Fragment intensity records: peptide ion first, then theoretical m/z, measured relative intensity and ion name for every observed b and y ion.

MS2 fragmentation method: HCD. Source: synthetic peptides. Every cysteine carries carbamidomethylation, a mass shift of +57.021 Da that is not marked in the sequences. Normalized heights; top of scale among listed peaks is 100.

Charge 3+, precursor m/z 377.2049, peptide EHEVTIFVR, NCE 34
175.119 (I=76) y(1)
211.132 (I=2) y(3)++
267.109 (I=49) b(2)
274.187 (I=36) y(2)
396.151 (I=55) b(3)
421.256 (I=100) y(3)
495.220 (I=13) b(4)
534.340 (I=20) y(4)
596.267 (I=6) b(5)
635.388 (I=2) y(5)

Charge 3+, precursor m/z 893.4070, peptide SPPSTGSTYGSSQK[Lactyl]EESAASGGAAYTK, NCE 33
147.113 (I=41) y(1)
248.160 (I=23) y(2)
282.145 (I=16) b(3)
411.224 (I=23) y(3)
482.261 (I=25) y(4)
527.246 (I=17) b(6)
667.341 (I=53) y(7)
719.328 (I=18) b(14)++
754.373 (I=100) y(8)
825.410 (I=96) y(9)
878.389 (I=24) b(9)
896.447 (I=23) y(10)
983.479 (I=67) y(11)
1022.443 (I=24) b(11)
1112.522 (I=67) y(12)
1237.533 (I=40) b(13)
1241.564 (I=36) y(13)

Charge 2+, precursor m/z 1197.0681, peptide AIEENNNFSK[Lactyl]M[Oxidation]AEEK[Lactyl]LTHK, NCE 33
147.113 (I=17) y(1)
185.128 (I=76) b(2)
284.172 (I=65) y(2)
314.171 (I=39) b(3)
385.219 (I=96) y(3)
443.214 (I=19) b(4)
498.303 (I=55) y(4)
671.299 (I=14) b(6)
698.420 (I=69) y(5)
785.342 (I=9) b(7)
827.462 (I=51) y(6)
918.943 (I=10) y(14)++
932.411 (I=15) b(8)
956.505 (I=50) y(7)
1027.542 (I=100) y(8)
1174.577 (I=52) y(9)
1374.693 (I=32) y(10)
1461.725 (I=71) y(11)
1608.794 (I=29) y(12)
1722.837 (I=13) y(13)

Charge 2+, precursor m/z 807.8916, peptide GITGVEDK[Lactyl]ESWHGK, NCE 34
147.113 (I=7) y(1)
171.113 (I=36) b(2)
204.134 (I=31) y(2)
272.160 (I=15) b(3)
329.182 (I=17) b(4)
341.193 (I=65) y(3)
428.250 (I=12) b(5)
472.235 (I=2) y(7)++
527.273 (I=18) y(4)
529.749 (I=4) y(8)++
594.270 (I=8) y(9)++
614.305 (I=35) y(5)
643.804 (I=5) y(10)++
672.315 (I=15) y(11)++
672.320 (I=15) b(7)
722.839 (I=20) y(12)++
743.347 (I=30) y(6)
943.463 (I=36) y(7)
1058.490 (I=55) y(8)
1187.533 (I=100) y(9)
1286.601 (I=17) y(10)
1343.623 (I=35) y(11)
1411.649 (I=3) b(12)
1444.670 (I=25) y(12)